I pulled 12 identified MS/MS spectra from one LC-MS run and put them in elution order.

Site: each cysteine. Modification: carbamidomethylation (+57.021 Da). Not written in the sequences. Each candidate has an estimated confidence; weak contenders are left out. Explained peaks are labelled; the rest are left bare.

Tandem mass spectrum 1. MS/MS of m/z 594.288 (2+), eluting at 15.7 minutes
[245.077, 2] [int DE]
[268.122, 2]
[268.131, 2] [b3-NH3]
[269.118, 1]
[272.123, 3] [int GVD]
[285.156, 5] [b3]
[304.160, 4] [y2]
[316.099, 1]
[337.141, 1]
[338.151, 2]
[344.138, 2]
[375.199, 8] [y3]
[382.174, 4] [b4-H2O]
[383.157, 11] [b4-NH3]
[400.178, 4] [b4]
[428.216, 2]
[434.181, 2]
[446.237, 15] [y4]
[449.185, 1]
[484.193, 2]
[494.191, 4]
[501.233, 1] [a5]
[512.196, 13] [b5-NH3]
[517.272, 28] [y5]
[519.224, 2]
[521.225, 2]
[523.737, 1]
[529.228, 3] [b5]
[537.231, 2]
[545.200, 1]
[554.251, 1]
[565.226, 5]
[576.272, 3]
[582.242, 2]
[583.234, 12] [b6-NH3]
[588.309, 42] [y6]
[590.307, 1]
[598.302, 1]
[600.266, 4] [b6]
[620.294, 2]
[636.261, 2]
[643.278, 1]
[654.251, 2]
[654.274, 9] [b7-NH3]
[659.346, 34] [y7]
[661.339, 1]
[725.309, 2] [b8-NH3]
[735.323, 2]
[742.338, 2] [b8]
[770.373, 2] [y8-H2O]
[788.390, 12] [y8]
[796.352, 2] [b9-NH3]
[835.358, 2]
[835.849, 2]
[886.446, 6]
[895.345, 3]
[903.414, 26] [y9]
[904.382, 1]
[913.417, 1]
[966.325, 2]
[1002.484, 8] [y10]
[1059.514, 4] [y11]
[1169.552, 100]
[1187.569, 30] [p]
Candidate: QGVDEAAAAAER - 99%

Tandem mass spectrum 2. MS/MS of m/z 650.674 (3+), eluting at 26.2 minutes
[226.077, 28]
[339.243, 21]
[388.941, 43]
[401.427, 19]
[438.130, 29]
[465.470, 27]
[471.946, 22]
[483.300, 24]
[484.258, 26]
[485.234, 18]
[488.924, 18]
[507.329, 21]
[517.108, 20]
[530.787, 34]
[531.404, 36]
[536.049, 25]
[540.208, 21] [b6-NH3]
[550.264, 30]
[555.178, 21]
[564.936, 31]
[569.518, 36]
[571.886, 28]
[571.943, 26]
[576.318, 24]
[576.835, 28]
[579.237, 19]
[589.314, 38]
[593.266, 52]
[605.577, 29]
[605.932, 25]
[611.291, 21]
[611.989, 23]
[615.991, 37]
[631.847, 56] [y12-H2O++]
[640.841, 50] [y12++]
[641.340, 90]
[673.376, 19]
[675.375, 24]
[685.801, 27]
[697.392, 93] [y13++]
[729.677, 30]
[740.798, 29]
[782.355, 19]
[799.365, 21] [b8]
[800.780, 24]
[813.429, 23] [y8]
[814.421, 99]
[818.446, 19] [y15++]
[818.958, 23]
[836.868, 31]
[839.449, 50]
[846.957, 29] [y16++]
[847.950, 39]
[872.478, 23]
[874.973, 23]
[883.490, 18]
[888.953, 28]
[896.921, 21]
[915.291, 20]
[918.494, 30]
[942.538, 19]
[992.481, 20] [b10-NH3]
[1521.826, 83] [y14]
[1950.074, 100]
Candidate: DAAGNQLEPLKPAAEQAAR - 90%

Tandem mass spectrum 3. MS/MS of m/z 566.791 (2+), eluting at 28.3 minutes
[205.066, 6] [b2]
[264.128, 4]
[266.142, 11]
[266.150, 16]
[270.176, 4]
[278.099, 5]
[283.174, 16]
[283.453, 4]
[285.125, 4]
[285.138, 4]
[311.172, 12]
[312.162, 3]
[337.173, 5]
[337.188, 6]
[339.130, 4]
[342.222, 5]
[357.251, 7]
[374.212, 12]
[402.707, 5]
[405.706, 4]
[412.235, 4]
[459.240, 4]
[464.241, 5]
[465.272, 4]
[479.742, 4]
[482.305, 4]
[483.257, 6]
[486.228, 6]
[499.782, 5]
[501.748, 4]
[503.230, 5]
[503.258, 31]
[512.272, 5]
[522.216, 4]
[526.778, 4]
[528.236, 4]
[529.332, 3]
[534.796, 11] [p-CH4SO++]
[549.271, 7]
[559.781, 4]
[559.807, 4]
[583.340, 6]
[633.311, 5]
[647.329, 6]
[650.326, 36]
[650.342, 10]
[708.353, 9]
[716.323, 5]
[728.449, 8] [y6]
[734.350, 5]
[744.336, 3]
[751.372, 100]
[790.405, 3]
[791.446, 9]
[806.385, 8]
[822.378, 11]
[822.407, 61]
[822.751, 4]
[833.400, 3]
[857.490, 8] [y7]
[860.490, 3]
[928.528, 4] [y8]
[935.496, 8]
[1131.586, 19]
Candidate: M(+15.99)GAEIFHALK - 90%

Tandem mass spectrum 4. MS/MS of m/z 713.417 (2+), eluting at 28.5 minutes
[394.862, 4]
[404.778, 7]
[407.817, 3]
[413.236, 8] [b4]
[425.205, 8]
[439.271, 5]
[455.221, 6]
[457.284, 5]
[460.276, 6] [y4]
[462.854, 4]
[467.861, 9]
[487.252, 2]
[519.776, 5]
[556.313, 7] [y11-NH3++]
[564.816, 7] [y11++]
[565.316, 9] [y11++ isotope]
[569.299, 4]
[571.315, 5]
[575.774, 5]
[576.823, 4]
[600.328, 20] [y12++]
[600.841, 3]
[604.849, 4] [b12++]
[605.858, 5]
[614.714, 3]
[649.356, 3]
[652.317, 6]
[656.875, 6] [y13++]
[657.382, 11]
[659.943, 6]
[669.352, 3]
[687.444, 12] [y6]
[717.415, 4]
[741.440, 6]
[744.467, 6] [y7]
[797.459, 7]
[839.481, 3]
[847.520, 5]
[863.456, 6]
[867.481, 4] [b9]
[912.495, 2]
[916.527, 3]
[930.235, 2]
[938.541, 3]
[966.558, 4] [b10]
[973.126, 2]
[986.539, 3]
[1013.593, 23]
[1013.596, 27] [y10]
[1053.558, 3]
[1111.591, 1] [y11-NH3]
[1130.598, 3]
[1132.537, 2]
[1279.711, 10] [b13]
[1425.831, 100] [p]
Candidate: LLADPATGKVEIAK - 99%

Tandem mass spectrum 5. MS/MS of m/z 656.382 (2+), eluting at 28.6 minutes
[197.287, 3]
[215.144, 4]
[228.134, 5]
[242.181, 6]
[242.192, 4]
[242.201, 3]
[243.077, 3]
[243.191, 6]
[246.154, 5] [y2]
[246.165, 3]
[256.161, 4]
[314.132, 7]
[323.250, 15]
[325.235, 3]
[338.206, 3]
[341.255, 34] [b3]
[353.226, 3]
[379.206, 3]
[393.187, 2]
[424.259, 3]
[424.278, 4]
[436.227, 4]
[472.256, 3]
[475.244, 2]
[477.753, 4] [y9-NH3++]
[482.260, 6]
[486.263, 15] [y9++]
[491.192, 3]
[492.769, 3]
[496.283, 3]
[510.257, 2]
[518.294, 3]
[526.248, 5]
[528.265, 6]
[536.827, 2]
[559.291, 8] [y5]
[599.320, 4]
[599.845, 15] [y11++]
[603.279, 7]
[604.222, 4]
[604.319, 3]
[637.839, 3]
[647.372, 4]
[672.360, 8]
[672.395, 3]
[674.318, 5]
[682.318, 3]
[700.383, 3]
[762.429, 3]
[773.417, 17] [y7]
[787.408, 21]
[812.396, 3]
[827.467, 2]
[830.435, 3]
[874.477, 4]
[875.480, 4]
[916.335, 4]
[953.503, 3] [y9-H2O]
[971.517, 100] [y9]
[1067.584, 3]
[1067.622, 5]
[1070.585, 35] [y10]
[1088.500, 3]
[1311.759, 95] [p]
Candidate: IKVPTTLTPDAR - 99%

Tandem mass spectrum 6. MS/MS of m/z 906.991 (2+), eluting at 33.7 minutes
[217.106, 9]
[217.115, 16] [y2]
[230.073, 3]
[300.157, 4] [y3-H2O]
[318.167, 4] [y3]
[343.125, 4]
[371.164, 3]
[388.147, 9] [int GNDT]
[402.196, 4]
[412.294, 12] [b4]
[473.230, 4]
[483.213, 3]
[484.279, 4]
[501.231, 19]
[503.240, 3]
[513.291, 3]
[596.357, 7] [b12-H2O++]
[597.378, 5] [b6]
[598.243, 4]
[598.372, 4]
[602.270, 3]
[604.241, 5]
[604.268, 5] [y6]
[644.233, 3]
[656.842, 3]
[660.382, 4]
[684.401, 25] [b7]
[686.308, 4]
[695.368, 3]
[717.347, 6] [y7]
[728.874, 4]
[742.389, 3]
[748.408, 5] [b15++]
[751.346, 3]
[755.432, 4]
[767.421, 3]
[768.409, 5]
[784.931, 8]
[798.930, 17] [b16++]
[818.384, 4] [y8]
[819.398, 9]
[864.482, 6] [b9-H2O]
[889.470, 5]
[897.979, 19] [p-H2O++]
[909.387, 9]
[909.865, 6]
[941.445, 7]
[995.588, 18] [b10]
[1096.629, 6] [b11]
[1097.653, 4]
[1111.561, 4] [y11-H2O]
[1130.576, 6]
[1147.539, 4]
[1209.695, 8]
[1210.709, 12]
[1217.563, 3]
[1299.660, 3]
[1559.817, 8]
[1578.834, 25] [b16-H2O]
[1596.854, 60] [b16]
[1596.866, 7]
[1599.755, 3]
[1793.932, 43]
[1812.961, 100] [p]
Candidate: LKAVGQSPTLTLGNDTPT - 90%

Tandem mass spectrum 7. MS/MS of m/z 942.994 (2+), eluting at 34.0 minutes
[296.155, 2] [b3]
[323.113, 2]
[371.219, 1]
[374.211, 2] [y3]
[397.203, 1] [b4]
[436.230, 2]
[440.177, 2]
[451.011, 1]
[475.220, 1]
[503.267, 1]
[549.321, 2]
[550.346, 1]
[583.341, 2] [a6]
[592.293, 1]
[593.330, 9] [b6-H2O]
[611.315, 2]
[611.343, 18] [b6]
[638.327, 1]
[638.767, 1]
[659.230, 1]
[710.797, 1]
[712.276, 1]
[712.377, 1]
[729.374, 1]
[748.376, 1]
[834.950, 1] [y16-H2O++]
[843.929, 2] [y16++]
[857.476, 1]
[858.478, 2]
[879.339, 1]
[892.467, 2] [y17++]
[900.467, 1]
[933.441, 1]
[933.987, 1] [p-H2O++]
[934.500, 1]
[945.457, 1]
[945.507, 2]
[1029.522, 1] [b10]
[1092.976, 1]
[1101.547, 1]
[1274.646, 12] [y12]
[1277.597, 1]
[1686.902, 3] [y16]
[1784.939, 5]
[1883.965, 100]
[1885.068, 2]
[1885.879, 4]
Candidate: TPPTTIPSYASGPLQAQR - 90%

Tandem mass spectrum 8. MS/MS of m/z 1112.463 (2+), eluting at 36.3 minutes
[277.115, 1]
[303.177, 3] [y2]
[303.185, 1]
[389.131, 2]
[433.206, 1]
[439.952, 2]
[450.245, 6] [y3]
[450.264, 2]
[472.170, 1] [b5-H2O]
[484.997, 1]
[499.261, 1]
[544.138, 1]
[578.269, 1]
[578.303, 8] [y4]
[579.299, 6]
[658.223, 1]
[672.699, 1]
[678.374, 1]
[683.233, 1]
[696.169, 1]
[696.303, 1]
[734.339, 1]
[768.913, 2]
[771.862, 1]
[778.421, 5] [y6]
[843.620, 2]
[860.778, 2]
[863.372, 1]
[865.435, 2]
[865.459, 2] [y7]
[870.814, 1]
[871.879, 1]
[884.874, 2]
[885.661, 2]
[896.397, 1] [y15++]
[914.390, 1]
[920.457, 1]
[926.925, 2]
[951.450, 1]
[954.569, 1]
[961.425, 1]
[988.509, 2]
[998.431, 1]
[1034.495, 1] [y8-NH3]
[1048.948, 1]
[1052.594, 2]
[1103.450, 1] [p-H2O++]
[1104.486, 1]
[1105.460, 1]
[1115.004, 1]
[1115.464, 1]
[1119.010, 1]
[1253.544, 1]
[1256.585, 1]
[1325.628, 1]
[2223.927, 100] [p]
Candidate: TESDGCSYADSWSTVQFQR - 90%

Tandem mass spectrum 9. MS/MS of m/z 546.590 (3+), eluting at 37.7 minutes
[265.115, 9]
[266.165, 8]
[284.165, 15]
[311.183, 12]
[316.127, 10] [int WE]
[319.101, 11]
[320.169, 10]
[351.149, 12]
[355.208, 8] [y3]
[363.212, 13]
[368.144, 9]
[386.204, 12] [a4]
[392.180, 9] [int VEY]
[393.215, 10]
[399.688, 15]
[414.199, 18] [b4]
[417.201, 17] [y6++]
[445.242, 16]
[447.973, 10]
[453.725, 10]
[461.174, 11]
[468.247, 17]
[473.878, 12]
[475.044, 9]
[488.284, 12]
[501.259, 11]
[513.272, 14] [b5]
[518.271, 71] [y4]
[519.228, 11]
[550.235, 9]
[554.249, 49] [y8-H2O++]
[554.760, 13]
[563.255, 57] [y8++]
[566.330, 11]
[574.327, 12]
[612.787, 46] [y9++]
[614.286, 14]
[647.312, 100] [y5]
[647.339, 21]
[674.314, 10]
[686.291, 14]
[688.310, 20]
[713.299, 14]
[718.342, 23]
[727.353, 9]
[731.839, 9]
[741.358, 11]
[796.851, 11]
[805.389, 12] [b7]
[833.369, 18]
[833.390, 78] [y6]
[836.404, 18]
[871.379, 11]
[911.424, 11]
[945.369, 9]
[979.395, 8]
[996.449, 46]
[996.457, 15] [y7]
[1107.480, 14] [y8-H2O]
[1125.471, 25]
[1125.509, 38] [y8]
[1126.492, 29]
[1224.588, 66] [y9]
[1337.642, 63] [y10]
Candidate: GENLVEYWEYAHK - 99%

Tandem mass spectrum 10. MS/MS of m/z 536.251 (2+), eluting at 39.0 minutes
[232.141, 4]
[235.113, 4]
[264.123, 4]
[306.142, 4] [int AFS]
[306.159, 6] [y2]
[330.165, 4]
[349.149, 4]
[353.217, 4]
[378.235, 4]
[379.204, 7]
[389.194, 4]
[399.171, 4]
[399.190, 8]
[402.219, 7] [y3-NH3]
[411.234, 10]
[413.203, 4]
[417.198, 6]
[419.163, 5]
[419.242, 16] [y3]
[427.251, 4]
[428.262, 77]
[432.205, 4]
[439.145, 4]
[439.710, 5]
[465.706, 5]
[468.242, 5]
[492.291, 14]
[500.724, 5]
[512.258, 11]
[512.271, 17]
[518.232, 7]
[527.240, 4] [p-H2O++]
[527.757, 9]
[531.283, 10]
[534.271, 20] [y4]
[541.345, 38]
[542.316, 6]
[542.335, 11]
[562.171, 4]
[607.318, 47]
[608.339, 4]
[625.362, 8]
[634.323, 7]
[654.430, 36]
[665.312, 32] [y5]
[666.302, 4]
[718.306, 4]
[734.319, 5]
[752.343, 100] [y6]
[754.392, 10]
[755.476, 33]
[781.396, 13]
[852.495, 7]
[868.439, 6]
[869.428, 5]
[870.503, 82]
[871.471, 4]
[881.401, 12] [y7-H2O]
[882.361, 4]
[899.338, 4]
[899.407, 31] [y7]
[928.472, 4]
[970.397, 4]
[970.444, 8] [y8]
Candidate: TAFSMDLMR - 99%
Likely interfering peptide: SIDTLIPVGR/2 at m/z 535.81, with y2 232.141, b4 417.198, y4 428.262, y5 541.345, y6 654.430, y7 755.476, y8 870.503

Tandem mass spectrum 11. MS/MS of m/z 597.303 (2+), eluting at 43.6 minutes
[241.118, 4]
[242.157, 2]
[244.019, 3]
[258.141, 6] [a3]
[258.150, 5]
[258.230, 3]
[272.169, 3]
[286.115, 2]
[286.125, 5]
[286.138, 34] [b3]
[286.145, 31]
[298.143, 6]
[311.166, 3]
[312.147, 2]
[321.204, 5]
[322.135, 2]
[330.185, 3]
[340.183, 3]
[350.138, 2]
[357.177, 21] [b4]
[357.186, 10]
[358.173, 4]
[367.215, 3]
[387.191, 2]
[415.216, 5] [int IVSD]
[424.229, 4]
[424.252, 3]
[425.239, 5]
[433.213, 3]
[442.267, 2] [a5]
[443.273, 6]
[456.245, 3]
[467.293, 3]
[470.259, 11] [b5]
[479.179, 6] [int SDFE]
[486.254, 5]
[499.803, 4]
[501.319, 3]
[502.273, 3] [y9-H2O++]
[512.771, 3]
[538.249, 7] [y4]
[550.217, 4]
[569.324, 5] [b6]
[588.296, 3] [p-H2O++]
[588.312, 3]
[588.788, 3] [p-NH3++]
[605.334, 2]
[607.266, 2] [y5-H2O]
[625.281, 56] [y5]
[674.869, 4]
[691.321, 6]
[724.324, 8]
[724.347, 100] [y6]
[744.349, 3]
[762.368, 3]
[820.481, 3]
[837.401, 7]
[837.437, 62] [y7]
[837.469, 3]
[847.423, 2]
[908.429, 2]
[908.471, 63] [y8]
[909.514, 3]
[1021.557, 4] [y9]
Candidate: DGLAIVSDFEK - 99%

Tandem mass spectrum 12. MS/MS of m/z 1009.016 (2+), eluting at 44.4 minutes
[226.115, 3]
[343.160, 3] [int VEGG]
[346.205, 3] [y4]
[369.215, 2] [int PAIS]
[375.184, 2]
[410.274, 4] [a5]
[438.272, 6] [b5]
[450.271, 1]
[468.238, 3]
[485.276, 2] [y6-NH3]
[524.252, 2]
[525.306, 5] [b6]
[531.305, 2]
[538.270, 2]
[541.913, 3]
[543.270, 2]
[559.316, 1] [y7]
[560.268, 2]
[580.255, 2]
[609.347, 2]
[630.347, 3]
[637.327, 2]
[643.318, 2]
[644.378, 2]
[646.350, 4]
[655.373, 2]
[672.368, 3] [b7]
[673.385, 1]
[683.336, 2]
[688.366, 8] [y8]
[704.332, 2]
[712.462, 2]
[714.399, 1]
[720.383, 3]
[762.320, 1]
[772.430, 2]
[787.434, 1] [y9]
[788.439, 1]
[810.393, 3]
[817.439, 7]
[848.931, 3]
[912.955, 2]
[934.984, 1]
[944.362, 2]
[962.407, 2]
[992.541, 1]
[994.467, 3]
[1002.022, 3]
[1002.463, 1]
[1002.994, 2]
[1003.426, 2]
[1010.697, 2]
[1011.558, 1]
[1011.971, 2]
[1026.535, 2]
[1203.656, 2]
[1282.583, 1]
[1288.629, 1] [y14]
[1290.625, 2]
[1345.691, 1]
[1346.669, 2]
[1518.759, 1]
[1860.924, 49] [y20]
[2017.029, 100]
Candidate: GVPAISFGSGEDLVEGGVAAGK - 90%

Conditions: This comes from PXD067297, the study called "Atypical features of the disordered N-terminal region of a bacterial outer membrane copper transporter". Source species: Caulobacter vibrioides NA1000. Digestion enzyme: trypsin. Instrument for these spectra: timsTOF Pro.